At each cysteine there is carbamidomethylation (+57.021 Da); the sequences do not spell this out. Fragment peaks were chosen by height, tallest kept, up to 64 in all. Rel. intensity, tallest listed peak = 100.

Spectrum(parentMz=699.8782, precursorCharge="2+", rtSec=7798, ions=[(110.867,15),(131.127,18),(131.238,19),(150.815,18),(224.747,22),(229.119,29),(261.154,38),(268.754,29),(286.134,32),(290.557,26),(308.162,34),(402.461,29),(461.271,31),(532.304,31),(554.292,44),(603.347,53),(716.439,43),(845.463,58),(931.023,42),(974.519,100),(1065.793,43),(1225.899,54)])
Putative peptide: [-17.0265]-QTLVEEIAASINK
Assignment confidence: near certain
Close rivals: none found
Calculated mass: 1397.7402 Da; Error: +1.2 ppm; Cleavages seen: 7 of 12; Species: Staphylococcus aureus; Neutral mass: 1397.742 Da
Peak assignments: {"y9+": 974.519, "y8+": 845.463, "y6+": 603.347, "b5+": 554.292, "y7+": 716.439, "y2+": 261.154, "b3-H2O+": 308.162, "y5+": 532.304, "y4+": 461.271, "internal-VE": 229.119}

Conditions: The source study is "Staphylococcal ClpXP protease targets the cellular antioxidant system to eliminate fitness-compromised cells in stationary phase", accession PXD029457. The sample derives from Staphylococcus aureus. The enzyme used for digestion was trypsin. Which instrument? Orbitrap Fusion Lumos.